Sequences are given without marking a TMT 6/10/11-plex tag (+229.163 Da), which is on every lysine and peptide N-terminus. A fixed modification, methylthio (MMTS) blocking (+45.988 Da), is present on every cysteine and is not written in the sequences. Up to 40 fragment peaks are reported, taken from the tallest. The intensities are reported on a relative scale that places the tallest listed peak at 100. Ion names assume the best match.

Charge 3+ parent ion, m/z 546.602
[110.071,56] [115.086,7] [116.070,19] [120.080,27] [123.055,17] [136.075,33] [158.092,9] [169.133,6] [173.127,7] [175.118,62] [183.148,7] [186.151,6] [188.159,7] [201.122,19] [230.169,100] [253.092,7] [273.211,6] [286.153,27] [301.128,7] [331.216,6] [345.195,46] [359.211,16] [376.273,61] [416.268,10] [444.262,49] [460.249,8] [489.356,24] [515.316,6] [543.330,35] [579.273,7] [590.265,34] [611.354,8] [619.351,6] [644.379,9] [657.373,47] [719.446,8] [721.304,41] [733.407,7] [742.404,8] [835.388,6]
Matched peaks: 230.169 (whole tag), 175.118 (y(1)), 110.071 (immonium H), 444.262 (b(2)), 657.373 (b(4)), 345.195 (b(1)), 721.304 (y(5)), 543.330 (b(3)), 590.265 (y(4)), 136.075 (immonium Y), 416.268 (a(2)), 158.092 (y(1)-17), 253.092 (internal HD), 301.128 (internal YH)
Best hit: DVVNM[Oxidation]LMYHDR
How sure: 95%
Modified residues: oxidation on M5
Calculated monoisotopic mass: 1636.7904 Da
Intensity explained: 61%
Precursor neutral mass: 1636.784 Da
Order taken from the database: M5-L6, Y8-D10

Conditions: The study's record names Mus musculus and Rattus norvegicus. The study asks how soluble guanylyl cyclase (GC1) alpha subunit transfers nitrosothiols to other proteins (transnitrosation) under oxidative stress, including to oxidized thioredoxin 1 and RhoA. Cysteine S-nitrosation targets were identified by TMT-labelled quantitative proteomics with biotin-switch enrichment of modified peptides. Cleavage enzyme: trypsin. Analysis was carried out on Q Exactive HF.